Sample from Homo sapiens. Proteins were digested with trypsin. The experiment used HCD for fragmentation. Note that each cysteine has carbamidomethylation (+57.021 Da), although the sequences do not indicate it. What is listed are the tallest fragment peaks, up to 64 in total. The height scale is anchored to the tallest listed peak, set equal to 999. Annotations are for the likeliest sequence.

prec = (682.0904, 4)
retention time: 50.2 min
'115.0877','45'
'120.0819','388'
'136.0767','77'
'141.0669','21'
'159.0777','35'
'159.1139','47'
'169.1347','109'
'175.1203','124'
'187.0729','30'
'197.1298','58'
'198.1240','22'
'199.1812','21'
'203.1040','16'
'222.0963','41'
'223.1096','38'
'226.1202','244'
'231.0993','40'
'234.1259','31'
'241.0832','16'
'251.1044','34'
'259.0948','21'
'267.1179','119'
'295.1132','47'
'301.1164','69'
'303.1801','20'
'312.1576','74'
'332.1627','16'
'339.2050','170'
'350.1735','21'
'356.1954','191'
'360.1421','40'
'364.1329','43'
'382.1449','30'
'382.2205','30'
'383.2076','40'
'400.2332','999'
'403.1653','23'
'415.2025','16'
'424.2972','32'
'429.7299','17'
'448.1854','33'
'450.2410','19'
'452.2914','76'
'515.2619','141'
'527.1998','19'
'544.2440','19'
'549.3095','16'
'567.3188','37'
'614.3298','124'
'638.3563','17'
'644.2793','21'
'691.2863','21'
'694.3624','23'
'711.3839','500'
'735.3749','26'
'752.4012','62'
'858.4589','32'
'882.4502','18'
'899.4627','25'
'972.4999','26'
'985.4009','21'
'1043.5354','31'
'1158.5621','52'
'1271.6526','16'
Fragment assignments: {"175.1203": "y1+", "303.1801": "y2+", "400.2332": "y3+", "515.2619": "y4+", "614.3298": "y5+", "711.3839": "y6+", "356.1954": "y6++", "858.4589": "y7+", "429.7299": "y7++", "972.4999": "y8+", "1043.5354": "y9+", "1158.5621": "y10+", "1271.6526": "y11+", "295.1132": "b2+", "382.1449": "b3+", "644.2793": "b5+", "382.2205": "y3-H2O+", "383.2076": "y3-NH3+", "694.3624": "y6-NH3+", "364.1329": "b3-H2O+", "527.1998": "b4-H2O+", "985.4009": "b8-H2O+", "267.1179": "a2+", "159.0777": "int. N[+0.9840]A-CO", "169.1347": "int. PV-CO", "187.0729": "int. N[+0.9840]A", "197.1298": "int. PV", "198.1240": "int. PQ-CO", "203.1040": "int. TE-CO", "223.1096": "int. YS-CO", "226.1202": "int. PQ", "231.0993": "int. TE", "241.0832": "int. EE-H2O", "251.1044": "int. YS", "259.0948": "int. EE", "301.1164": "int. N[+0.9840]AN", "312.1576": "int. PVD", "332.1627": "int. SYV-H2O", "339.2050": "int. LPQ", "350.1735": "int. SYV", "360.1421": "int. TEE", "448.1854": "int. N[+0.9840]ANF", "452.2914": "int. LPQL", "567.3188": "int. PQLIN[+0.9840]", "638.3563": "int. PQLIN[+0.9840]A", "120.0819": "imm(F)", "136.0767": "imm(Y)"}
Ranked matches:
#1 MYSYVTEELPQLIN[+0.9840]ANFPVDPQR (prob. 98%)
Modifications: deamidation on N14; Theoretical neutral mass: 2724.3105 Da; Precursor error: +8.1 ppm; Backbone bonds with an ion: 14 of 22; Protein match: S-formylglutathione hydrolase (ESD, P10768); Location: 120-142; Protein's organism: Homo sapiens; Order taken from the database: M1-Y2, Y4-V5, T6-L12